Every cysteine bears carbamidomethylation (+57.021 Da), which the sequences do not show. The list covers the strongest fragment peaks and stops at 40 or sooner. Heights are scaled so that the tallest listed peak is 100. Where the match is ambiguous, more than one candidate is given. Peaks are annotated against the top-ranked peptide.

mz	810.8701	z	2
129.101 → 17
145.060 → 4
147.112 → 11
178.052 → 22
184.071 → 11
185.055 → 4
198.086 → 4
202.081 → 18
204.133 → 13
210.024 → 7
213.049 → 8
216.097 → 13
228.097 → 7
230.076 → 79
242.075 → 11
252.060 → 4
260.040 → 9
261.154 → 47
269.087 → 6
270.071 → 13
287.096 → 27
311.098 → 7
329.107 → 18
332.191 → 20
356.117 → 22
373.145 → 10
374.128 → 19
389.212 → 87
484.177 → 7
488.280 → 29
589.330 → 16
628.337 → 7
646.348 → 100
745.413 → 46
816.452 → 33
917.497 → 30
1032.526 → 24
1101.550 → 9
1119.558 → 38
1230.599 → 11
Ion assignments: 646.348 y8, 389.212 y5, 230.076 b2, 261.154 y3, 745.413 y9, 1119.558 y13, 816.452 y10, 917.497 y11, 488.280 y6, 287.096 b3, 1032.526 y12, 356.117 b4-H2O, 332.191 y4, 374.128 b4, 202.081 a2, 129.101 y1-H2O, 589.330 y7, 270.071 b3-NH3, 204.133 y2, 216.097 int(SQ), 1230.599 y14-NH3, 147.112 y1, 1101.550 y13-H2O, 213.049 b2-NH3, 484.177 b5-H2O, 628.337 y8-H2O, 269.087 b3-H2O, 198.086 int(SQ-H2O), 145.060 int(GS)
Sequence: NDGSQSDTAVGTVGAGGK - very high
Modified residues: none
Error: -8.1 ppm
Intensity explained: 87%
Backbone bonds with an ion: 16 of 17
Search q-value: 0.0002
Precursor neutral mass: 1619.726 Da
Order not shown by the fragments: N1-D2

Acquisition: Experimental condition: organism: Rattus norvegicus. Digest: trypsin. The instrument was Q Exactive, and the fragmentation method was HCD.